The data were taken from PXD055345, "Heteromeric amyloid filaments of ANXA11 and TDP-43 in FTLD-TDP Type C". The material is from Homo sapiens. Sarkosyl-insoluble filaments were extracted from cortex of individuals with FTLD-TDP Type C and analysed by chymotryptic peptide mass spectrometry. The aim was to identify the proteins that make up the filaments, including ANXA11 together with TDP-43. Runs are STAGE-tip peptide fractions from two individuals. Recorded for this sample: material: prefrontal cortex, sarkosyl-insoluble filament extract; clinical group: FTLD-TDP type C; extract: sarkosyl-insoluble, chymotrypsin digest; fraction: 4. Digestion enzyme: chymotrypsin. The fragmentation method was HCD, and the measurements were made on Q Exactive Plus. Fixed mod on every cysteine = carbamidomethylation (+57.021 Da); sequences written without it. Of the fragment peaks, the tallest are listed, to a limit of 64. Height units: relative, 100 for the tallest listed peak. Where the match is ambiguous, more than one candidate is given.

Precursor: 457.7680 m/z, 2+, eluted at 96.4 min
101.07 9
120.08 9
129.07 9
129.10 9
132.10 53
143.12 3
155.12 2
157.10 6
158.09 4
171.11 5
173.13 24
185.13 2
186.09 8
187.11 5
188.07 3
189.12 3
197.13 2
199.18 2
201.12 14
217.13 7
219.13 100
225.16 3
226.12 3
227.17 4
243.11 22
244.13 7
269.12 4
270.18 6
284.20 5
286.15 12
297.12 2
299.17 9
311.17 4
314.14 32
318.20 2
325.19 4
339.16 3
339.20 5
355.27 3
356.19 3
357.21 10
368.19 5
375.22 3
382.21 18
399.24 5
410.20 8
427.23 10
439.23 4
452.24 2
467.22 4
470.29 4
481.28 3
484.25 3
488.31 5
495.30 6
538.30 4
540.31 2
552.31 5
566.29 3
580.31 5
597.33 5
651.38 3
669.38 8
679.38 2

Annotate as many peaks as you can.
132.10 y_1, 219.13 y_2, 318.20 y_3, 375.22 y_4, 488.31 y_5, 129.07 b_2, 243.11 b_3, 314.14 b_4, 427.23 b_5, 540.31 b_6, 597.33 b_7, 201.12 y_2-18, 357.21 y_4-18, 470.29 y_5-18, 297.12 b_4-17, 410.20 b_5-17, 580.31 b_7-17, 679.38 b_8-17, 101.07 a_2, 286.15 a_4, 399.24 a_5, 129.10 int GV-28, 143.12 int LG-28, 157.10 int GV, 158.09 int AN-28, 171.11 int LG, 185.13 int AI, 186.09 int AN, 187.11 int VS, 199.18 int IL-28, 226.12 int GVS-18, 227.17 int IL, 244.13 int GVS, 270.18 int LGV, 284.20 int ILG, 299.17 int NAI

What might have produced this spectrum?
GANAILGVSL (almost certain, 99%)